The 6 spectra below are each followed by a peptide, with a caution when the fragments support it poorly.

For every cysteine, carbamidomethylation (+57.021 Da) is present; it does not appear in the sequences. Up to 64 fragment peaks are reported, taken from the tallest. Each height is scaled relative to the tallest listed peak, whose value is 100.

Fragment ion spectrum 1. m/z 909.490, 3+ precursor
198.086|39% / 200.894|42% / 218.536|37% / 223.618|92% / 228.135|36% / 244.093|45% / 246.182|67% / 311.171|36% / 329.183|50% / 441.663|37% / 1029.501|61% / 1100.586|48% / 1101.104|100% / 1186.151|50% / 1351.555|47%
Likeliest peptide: EGGIGIIHRFMTIEDQVDEVLKVK
Assignment confidence: tentative
Lower-ranked matches: none
Marked peaks: y2 at 246.182 | y18^2+ at 1100.586 | b3 at 244.093 | int GGI at 228.135

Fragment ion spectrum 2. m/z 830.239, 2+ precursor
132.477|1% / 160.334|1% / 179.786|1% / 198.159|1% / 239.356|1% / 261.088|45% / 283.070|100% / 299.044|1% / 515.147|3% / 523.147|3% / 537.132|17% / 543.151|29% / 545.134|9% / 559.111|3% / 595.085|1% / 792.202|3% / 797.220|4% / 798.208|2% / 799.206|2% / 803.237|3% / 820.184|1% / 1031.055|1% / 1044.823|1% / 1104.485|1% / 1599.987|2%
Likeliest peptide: no peptide assigned

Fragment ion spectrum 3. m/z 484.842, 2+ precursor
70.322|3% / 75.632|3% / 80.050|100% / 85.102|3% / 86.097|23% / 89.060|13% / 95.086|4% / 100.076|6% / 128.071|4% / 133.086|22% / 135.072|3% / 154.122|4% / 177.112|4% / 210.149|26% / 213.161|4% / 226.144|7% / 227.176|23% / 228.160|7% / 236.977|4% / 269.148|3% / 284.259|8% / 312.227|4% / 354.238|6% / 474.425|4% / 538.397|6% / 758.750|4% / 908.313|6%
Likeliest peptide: unassigned

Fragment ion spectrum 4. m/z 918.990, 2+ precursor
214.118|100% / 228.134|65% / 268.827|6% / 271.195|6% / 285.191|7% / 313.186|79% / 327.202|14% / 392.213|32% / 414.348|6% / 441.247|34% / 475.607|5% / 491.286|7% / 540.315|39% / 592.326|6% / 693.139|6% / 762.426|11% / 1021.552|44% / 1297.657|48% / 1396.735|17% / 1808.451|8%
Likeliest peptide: no reliable match

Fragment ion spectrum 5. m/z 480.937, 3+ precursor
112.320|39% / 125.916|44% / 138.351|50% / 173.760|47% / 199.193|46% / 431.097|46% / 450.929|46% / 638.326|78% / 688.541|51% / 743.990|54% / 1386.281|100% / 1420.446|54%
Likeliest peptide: GVHPTVIVDGYRK
Assignment confidence: tentative
Lower-ranked matches: none
Marked peaks: y5 at 638.326

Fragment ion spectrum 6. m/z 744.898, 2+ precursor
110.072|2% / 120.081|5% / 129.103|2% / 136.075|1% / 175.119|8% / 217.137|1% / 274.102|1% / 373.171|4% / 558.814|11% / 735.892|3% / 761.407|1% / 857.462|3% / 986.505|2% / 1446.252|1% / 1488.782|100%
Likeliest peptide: VSADLEIAEVMRR
Assignment confidence: fairly confident
Lower-ranked matches: none
Chemical formula: C62H109N19O21S
Taxon: Nitrososphaera viennensis
Marked peaks: y1 at 175.119 | y6 at 761.407 | y9^2+ at 558.814 | b4 at 373.171 | y7-NH3 at 857.462 | y8-NH3 at 986.505 | p-H2O^2+ at 735.892 | p at 1488.782 | int SAD at 274.102

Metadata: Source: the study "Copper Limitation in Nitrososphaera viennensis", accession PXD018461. The sample was sourced from Nitrososphaera viennensis EN76. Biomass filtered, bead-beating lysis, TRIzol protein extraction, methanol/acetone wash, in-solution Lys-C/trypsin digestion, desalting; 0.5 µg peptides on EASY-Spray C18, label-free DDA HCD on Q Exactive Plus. enzyme=trypsin. Acquisition instrument: Q Exactive Plus. Processing: isotope clusters collapsed and converted to charge 1; other peaks left as measured.